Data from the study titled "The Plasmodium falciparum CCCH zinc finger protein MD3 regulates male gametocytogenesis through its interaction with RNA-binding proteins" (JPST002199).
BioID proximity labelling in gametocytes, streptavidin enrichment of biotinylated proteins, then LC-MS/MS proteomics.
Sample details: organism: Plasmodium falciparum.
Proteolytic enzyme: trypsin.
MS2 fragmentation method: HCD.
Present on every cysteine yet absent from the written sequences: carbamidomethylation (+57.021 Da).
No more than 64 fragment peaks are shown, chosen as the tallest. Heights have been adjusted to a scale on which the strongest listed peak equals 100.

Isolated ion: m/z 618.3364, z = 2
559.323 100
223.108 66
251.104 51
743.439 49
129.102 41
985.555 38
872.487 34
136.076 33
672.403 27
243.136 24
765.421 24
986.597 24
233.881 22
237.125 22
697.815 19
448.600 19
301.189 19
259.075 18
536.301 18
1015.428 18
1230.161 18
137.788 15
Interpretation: SYLEALPSSIR
ID confidence: near certain
Next best: nothing close
PTMs: none
Chemical formula: C55H90N14O18
Monoisotopic mass: 1234.6558 Da
Explained intensity: 60%
Measured neutral mass: 1234.658 Da
Interpreted peaks:
* 136.076 = imm Y
* 223.108 = a2
* 243.136 = internal LE
* 251.104 = b2
* 559.323 = y5
* 672.403 = y6
* 743.439 = y7
* 872.487 = y8
* 985.555 = y9